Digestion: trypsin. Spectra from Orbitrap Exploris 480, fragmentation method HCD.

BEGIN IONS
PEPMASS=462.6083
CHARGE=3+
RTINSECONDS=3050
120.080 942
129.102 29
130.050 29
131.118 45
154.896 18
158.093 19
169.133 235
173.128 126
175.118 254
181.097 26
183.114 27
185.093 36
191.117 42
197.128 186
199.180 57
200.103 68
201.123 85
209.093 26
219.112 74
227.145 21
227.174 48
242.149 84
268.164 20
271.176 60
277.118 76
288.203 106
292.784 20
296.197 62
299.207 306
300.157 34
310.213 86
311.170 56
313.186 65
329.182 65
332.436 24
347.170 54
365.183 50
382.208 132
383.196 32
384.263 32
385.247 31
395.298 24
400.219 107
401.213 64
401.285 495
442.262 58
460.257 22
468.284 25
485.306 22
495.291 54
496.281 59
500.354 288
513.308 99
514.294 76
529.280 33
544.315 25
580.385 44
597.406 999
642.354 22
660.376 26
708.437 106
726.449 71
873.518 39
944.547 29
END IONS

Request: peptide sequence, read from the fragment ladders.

From precursor m/z 462.6083 and charge 3+, the neutral mass comes to 1384.803 Da.

Reading the y ions from the C-terminus, with water plus a proton (19.018) as the start:
y1 175.118: +156.100 = R
y2 288.203: +113.085 = L/I
y3 401.285: +113.082 = L/I
y4 500.354: +99.069 = V
y5 597.406: +97.052 = P
y6 726.449: +129.043 = E
y7 873.518: +147.069 = F
y8 944.547: +71.029 = A
How far from the last y ion to MH+? 441.26 = a stretch of undetermined residues

Stepping through the b ions from the N-terminus, beginning from a proton (1.007):
b2 201.123: +200.116 = a gap (could be L/I + S, or T + V, in either order)
b4 442.262: +241.139 = a gap (could be L/I + Q, in either order)
b5 513.308: +71.046 = A
b6 660.376: +147.068 = F

The steps fix {200.116}{241.139}AFEPVLLR, where a mass stands for residues that they leave open. Read L as L or I.

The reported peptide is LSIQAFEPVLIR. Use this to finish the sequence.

200.116: LS, 200.116 by calculation
241.139: IQ, 241.143 by calculation
Its calculated mass is 1384.808 Da, and the precursor gives 1384.803.

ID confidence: confident
Ions assigned: 175.118 -> y1, 288.203 -> y2, 401.285 -> y3, 500.354 -> y4, 597.406 -> y5, 299.207 -> y5++, 726.449 -> y6, 873.518 -> y7, 944.547 -> y8, 201.123 -> b2, 442.262 -> b4, 513.308 -> b5, 660.376 -> b6, 158.093 -> y1-NH3, 271.176 -> y2-NH3, 384.263 -> y3-NH3, 580.385 -> y5-NH3, 708.437 -> y6-H2O, 183.114 -> b2-H2O, 296.197 -> b3-H2O, 495.291 -> b5-H2O, 496.281 -> b5-NH3, 642.354 -> b6-H2O, 173.128 -> a2, 485.306 -> a5, 169.133 -> internal-PV-CO, 191.117 -> internal-AF-CO, 197.128 -> internal-PV, 199.180 -> internal-LI-CO, 200.103 -> internal-QA, 219.112 -> internal-AF, 227.174 -> internal-LI, 242.149 -> internal-IQ, 277.118 -> internal-FE, 310.213 -> internal-PVL, 311.170 -> internal-SIQ-H2O, 313.186 -> internal-IQA, 329.182 -> internal-SIQ, 347.170 -> internal-QAF, 400.219 -> internal-SIQA, 460.257 -> internal-IQAF, 120.080 -> F immonium